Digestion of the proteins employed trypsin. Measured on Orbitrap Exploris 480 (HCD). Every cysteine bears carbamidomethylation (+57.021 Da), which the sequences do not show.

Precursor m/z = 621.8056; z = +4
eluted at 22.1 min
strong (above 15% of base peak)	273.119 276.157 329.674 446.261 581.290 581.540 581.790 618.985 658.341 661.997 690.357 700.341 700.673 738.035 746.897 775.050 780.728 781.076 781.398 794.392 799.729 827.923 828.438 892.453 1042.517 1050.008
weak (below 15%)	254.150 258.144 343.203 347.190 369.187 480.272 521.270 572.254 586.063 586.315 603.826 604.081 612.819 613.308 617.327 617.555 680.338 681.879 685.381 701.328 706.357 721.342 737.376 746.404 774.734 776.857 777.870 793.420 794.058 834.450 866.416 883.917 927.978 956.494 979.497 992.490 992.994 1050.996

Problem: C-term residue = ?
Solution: Lysine, K.

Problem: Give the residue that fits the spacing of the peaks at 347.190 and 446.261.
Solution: The residue mass of valine (V) is 99.068, which matches the gap of 99.071.

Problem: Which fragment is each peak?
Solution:
y2 +EK: 276.157
y3 +A: 347.190
y4 +V: 446.261
y6 +PD: 658.341
y6++: 329.674
y8 +GL: 828.438
y9 +Q: 956.494
y11++ +HL: 603.826
y12++ +R: 681.879
y13++ +E: 746.404
y14++ +Y: 827.923
y15++ +E: 892.453
y16++ +A: 927.978
y16+++: 618.985
y17++ +E: 992.490
y17+++: 661.997
y18++ +D: 1050.008
y18+++: 700.341
y19+++ +L: 738.035
y20+++ +Q: 780.728
y21+++ +G: 799.729
b3 +SGQ: 273.119
y2-H2O: 258.144
p-NH3++++: 617.555
y18+++ isotope: 700.673
y17++ isotope: 992.994

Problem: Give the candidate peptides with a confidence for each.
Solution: SGQLDEAEYERHLQGLPDVAEK
Conf.: 99%
Further peaks fit a co-eluting peptide: AASEAHLLKPGTDVLLEGEAHAPR [z=4] - y4 480.272, b7 680.338, b8 793.420, y8 866.416, y9 979.497